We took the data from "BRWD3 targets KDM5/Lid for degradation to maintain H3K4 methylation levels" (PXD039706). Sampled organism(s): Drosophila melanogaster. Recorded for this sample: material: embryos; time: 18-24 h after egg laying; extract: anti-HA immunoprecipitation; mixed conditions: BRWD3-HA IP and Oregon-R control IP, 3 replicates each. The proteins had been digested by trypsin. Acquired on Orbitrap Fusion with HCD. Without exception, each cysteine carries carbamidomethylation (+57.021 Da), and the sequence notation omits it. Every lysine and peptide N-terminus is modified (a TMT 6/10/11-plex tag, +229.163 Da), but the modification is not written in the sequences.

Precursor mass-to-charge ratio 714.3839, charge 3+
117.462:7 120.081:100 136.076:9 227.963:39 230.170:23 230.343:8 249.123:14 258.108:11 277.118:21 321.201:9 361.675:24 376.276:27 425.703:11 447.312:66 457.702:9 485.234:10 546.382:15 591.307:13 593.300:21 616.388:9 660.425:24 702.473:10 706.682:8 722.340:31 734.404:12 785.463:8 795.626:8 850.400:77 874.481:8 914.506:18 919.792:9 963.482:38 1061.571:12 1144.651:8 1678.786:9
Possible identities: {"MTMEQIFEELNVAK": "near certain, 99%"}
Modifications: only the fixed ones | Chemical formula: C89[13C]8H159N19[15N]2O28S2 | Calculated mass: 2140.1314 Da | Mass error: -0.7 ppm | Share of listed intensity explained: 64% | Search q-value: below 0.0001 | Protein: Nuclear pore complex protein Nup107 (Nup107, Q9V466) | Precursor neutral mass: 2140.130 Da | Order not fixed by the main ion series: M1-M3, F7-L10
Marked peaks: {"y1": 376.276, "y2": 447.312, "y3": 546.382, "y4": 660.425, "b3": 593.300, "b4": 722.340, "b5": 850.400, "b6": 963.482, "internal FE-CO": 249.123, "internal EQ": 258.108, "internal FE": 277.118, "F immonium": 120.081, "cleaved tag": 230.170}